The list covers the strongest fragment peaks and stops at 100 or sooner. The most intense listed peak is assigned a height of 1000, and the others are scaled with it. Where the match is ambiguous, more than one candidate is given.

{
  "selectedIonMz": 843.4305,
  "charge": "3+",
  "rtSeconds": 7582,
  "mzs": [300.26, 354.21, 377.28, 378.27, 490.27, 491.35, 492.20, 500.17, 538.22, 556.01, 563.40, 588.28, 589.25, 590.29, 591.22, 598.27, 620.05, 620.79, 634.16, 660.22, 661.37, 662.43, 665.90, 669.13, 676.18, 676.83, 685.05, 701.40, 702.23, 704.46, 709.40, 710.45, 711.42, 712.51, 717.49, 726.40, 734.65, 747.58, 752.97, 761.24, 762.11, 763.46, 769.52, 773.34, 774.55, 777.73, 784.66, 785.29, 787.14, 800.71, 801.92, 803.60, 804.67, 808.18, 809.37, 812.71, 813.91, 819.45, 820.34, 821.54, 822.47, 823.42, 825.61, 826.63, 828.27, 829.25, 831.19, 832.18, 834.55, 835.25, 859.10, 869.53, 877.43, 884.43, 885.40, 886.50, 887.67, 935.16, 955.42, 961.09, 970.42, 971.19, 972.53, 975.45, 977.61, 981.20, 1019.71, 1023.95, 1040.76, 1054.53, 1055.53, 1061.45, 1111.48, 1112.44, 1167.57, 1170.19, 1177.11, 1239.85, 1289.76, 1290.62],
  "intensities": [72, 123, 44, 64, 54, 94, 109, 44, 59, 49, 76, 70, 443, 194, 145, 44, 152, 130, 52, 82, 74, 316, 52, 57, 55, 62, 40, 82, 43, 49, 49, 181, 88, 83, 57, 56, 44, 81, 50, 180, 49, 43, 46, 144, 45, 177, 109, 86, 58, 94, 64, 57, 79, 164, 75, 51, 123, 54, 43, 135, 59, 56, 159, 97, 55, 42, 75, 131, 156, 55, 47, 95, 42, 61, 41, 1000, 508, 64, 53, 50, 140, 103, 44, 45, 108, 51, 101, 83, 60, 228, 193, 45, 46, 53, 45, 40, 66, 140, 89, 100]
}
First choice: [TMT6plex]-ETEALLPQQPSPYQGAPSDLSA, 90%
Elemental formula: C108[13C]4H175N26[15N]O39
Calculated mass: 2527.2645 Da
Bonds covered: 4 of 21
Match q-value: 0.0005
From protein: Integral membrane protein (PAPYR_4667, A0ABQ8ULN5)
Position in protein: 370-391
Protein's organism: Paratrimastix pyriformis
Order not shown by the fragments: E1-L5, P7-A16, S18-A22
Assigned peaks: 492.20 is y5+ | 589.25 is y6+ or b3+ | 660.22 is y7+ or b4+ | 773.34 is b5+ | 886.50 is b6+ | 887.67 is b6+ iso1 | 970.42 is b16++

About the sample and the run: Organism of origin: Paratrimastix pyriformis. Conditions of this sample: material: cells; tmt channels: differential centrifugation subcellular fractions (LOPIT). Digested with trypsin. Fragmentation was carried out by CID, with Orbitrap Fusion as the instrument. The fragment scans are low resolution (about ±0.5 m/z).